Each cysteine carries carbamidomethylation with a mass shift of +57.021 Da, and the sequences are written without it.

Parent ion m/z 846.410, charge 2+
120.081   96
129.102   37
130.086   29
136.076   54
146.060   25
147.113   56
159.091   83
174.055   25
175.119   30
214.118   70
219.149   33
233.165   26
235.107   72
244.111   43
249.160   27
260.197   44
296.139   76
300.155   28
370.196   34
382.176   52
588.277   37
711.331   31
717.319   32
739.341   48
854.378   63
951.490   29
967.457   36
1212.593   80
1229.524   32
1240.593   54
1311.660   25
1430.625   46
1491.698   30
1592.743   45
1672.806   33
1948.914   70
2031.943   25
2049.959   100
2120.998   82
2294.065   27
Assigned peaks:
  175.119 y1 +R
  588.277 y4 +YYS
  717.319 y5 +E
  854.378 y6 +H
  967.457 y7 +I
  1240.593 y10 +SSV
  1491.698 y12 +NH
  1592.743 y13 +T
  136.076 imm. Y
Match: VTNHSSVIHEYYSR (0.99)
Monoisotopic mass: 1690.8063 Da
Matched intensity: 20%
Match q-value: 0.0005
Peptide ends: one end was not made by the enzyme
Order not fixed by the main ion series: N3-H4, S5-V7, Y11-S13

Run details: Species listed for the study: Spodoptera frugiperda and Trichoplusia ni. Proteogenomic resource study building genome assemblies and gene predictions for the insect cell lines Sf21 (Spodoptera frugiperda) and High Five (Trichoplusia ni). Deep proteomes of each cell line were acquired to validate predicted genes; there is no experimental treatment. Sample conditions: strain: Sf21; material: cells; extract: tryptic peptides, high pH reversed-phase prefractionated; method: MaxQuant Andromeda peak list, HCD FTMS. Proteins were digested with trypsin. These are deconvoluted peaks, so an ion of higher charge, the precursor included, can appear at its 1+ m/z.